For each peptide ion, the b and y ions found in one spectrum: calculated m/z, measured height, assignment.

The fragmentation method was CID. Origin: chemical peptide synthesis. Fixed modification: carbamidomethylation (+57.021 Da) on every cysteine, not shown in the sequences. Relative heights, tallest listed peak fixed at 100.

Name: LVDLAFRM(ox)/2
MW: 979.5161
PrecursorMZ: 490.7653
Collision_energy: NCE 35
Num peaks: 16
166.0532 4 y1
213.1598 22 b2
322.1544 8 y2
328.1867 20 b3
384.6891 3 y6++
408.2423 2 b7++
434.2233 4 y7++
441.2708 20 b4
469.2228 65 y3
512.3079 20 b5
540.2599 44 y4
653.3439 15 y5
659.3763 5 b6
768.3709 100 y6
815.4774 15 b7
867.4393 2 y7

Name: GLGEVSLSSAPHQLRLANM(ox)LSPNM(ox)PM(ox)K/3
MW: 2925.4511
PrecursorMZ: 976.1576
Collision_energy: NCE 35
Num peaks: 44
357.1768 5 b4
391.2010 3 y3
456.2453 6 b5
543.2773 5 b6
632.3200 2 b13++
656.3614 9 b7
697.8275 2 y12++
743.3934 8 b8
749.3320 12 y6
766.9126 3 b15++
775.8781 8 y13++
823.4547 5 b16++
830.4254 6 b9
832.4200 6 y14++
836.3641 15 y7
858.9732 11 b17++
896.4493 8 y15++
901.4625 17 b10
915.9947 5 b18++
949.4482 43 y8
964.9788 14 y16++
989.5124 3 b19++
998.5153 2 b11
1013.5052 78 y17++
1046.0544 3 b20++
1049.0237 32 y18++
1089.5704 17 b21++
1092.5398 46 y19++
1096.4835 3 y9
1136.0558 100 y20++
1138.0968 6 b22++
1192.5978 31 y21++
1195.1183 11 b23++
1210.5265 5 y10
1236.1138 82 y22++
1263.6328 5 b13
1268.6360 12 b24++
1281.5636 3 y11
1285.6481 25 y23++
1350.1693 5 y24++
1376.7168 6 b14
1378.6801 6 y25++
1390.6801 3 b26++
1394.6477 2 y12

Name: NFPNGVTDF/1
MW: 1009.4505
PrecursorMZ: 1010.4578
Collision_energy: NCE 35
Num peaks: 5
629.3042 18 b6
730.3519 5 b7
749.3464 100 y7
845.3788 12 b8
896.4149 6 y8

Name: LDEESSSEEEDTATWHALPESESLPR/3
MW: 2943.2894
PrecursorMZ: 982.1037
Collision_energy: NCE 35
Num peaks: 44
358.1609 4 b3
457.7325 3 y8++
472.2878 3 y4
487.2035 6 b4
514.2745 3 y9++
574.2355 3 b5
601.3304 2 y5
618.3226 4 y11++
661.2675 4 b6
688.3624 3 y6
711.3622 6 y12++
748.2996 4 b7
761.8860 10 y13++
797.4046 10 y14++
817.4050 6 y7
847.9285 17 y15++
877.3422 8 b8
905.4420 23 y16++
914.4578 56 y8
923.8661 3 b16++
959.3847 17 b17++
969.9633 34 y17++
1006.3848 4 b9
1015.9267 10 b18++
1027.5419 9 y9
1034.4845 39 y18++
1064.4531 3 b19++
1098.5790 39 y10
1128.9744 2 b20++
1135.4274 4 b10
1142.5219 59 y20++
1186.0378 63 y21++
1229.5538 100 y22++
1235.6378 4 y11
1237.0117 4 b22++
1250.4542 2 b11
1280.5277 1 b23++
1294.0752 30 y23++
1337.0697 2 b24++
1351.5020 2 b12
1358.5964 13 y24++
1416.1100 4 y25++
1422.5391 2 b13
1523.5868 2 b14

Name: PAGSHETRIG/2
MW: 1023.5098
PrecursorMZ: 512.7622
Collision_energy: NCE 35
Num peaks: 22
169.0972 7 b2
226.1186 11 b3
288.1610 2 y5++
313.1506 11 b4
340.6536 7 b7++
345.2245 4 y3
356.6905 22 y6++
400.2065 13 y7++
418.7041 46 b8++
428.7172 54 y8++
446.2722 43 y4
450.2096 22 b5
464.2358 46 y9++
475.2462 100 b9++
575.3148 26 y5
579.2521 20 b6
680.2998 4 b7
712.3737 22 y6
799.4057 7 y7
836.4009 2 b8
856.4272 28 y8
927.4643 7 y9

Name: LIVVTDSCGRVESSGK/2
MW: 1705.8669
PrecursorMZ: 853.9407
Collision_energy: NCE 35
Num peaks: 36
291.1663 4 y3
326.2438 17 b3
378.1983 16 y4
425.3122 8 b4
490.2349 6 y9++
507.2409 10 y5
526.3599 3 b5
533.7509 13 y10++
551.2897 3 b10++
591.2644 4 y11++
600.8239 1 b11++
606.3093 12 y6
641.3868 18 b6
665.3452 3 b12++
691.3224 40 y13++
708.8612 6 b13++
728.4189 5 b7
740.8566 100 y14++
752.3772 5 b14++
762.4105 7 y7
780.8879 3 b15++
797.3987 14 y15++
819.4319 19 y8
888.4495 2 b8
979.4626 15 y9
1066.4946 82 y10
1101.5721 14 b10
1181.5215 29 y11
1200.6405 13 b11
1282.5692 64 y12
1329.6831 44 b12
1381.6376 32 y13
1416.7151 13 b13
1480.7061 14 y14
1503.7472 10 b14
1560.7687 9 b15

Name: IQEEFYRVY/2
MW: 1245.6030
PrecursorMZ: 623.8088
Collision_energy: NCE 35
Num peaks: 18
182.0812 3 y1
242.1499 31 b2
281.1496 15 y2
371.1925 11 b3
437.2507 34 y3
483.7376 22 b7++
500.2351 11 b4
533.2719 53 b8++
567.2667 14 y8++
600.3140 29 y4
647.3035 7 b5
747.3824 26 y5
810.3668 12 b6
876.4250 24 y6
966.4680 29 b7
1005.4677 100 y7
1065.5364 11 b8
1133.5262 2 y8

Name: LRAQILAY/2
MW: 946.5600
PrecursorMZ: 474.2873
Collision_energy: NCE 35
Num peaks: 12
182.0812 56 y1
253.1183 42 y2
270.1924 2 b2
341.2296 1 b3
348.2318 3 b6++
366.2024 11 y3
383.7503 58 b7++
469.2881 2 b4
582.3722 19 b5
678.3821 3 y6
695.4563 62 b6
766.4934 100 b7

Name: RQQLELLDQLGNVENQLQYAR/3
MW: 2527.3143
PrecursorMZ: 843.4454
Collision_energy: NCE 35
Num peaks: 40
246.1561 3 y2
409.2194 30 y3
441.2638 2 b7++
498.7773 1 b8++
526.3096 2 b4
537.2780 27 y4
560.7909 2 y9++
562.8066 10 b9++
617.8124 4 y10++
619.3486 19 b10++
646.3231 4 y11++
647.8593 7 b11++
650.3621 18 y5
655.3522 4 b5
702.8651 6 y12++
704.8808 13 b12++
754.4150 100 b13++
766.8944 3 y13++
768.4363 6 b6
778.4206 6 y6
818.9363 33 b14++
824.4079 7 y14++
875.9578 9 b15++
881.5203 14 b7
892.4636 26 y7
937.4919 3 y16++
939.9871 24 b16++
996.5472 42 b8
1021.5061 47 y8
1060.5583 83 b18++
1120.5746 8 y9
1124.6058 6 b9
1142.0901 33 b19++
1177.6086 66 b20++
1234.6174 4 y10
1237.6899 8 b10
1291.6389 13 y11
1294.7114 3 b11
1404.7230 2 y12
1507.8228 2 b13

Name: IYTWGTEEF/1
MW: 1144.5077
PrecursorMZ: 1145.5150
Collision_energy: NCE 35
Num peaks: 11
378.2024 2 b3
525.2191 4 y4
564.2817 9 b4
582.2406 16 y5
621.3031 5 b5
722.3508 16 b6
768.3199 82 y6
851.3934 56 b7
869.3676 82 y7
980.4360 100 b8
1032.4309 7 y8